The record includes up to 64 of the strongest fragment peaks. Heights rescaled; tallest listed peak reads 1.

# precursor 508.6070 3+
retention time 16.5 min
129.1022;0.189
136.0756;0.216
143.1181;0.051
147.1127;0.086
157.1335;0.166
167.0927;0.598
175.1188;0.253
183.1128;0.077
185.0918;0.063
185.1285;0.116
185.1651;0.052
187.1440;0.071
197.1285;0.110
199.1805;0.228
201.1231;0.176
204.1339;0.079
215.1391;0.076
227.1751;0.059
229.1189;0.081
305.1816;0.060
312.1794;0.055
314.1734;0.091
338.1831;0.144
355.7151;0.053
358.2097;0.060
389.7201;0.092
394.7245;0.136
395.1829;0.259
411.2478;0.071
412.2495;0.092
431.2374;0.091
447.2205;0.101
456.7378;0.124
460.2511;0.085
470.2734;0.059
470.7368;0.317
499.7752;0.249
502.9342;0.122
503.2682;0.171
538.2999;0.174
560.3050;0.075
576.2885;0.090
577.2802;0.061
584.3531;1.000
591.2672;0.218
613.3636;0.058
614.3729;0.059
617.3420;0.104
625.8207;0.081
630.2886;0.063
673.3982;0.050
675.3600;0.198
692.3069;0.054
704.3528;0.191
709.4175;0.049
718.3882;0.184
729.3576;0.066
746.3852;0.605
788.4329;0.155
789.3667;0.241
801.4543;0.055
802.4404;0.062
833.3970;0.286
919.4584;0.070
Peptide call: RLEAFEH(+57.02)PNVVR 0.90
Modified residues: carbamidomethylation on H7 | Elemental formula: C67H106N22O19 | Theoretical neutral mass: 1522.8005 Da | Bond coverage: 7 of 11 | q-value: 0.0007 | Protein: Cyclin-dependent kinase 4 (CDK4, P11802) | Location: 62-73 | Taxon: Homo sapiens | Stretches of unproven order: R1-A4, P8-N9
What each peak is:
- 175.1188: y1
- 314.1734: internal LEA
- 389.7201: y6²⁺
- 470.2734: b4
- 470.7368: b7²⁺
- 502.9342: precursor-NH3³⁺
- 503.2682: precursor-NH3³⁺ M+1
- 576.2885: b9²⁺
- 584.3531: y5
- 617.3420: b5
- 625.8207: b10²⁺
- 675.3600: b11²⁺
- 718.3882: a6
- 729.3576: b6-NH3
- 746.3852: b6

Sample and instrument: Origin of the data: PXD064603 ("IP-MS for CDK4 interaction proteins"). Species: Homo sapiens. Protease for the digest: trypsin. Instrument and fragmentation method: Orbitrap Fusion Lumos, HCD.